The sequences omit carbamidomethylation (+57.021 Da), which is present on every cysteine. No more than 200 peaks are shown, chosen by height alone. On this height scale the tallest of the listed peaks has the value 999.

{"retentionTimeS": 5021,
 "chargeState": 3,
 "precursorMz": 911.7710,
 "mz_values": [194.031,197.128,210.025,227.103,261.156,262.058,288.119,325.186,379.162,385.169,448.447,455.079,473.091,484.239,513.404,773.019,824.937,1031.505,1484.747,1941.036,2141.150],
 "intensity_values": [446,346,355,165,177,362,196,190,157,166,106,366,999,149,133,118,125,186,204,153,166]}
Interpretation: TGEPVQQYSQMPVWAGPHRDHANK
Reliability: 90%
Mods: none; Chemical formula: C119H177N37O36S; Calculated monoisotopic mass: 2732.2878 Da; Mass error: +1.2 ppm; Cleavages seen: 6 of 23; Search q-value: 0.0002; Taxon: Leishmania tarentolae; Stretches of unproven order: T1-E3, Q6-M11, P12-A15, G16-A22, N23-K24
Ions assigned: 1484.747 [y13] | 288.119 [b3] | 325.186 [int PVQ] | 1031.505 [y9] | 261.156 [y2] | 385.169 [b4] | 379.162 [int QYS] | 484.239 [b5]

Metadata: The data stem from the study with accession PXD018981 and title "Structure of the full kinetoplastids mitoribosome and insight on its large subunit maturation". Species listed for the study: Leishmania tarentolae and Trypanosoma cruzi cruzi. The protease used was trypsin. Instrument: Q Exactive.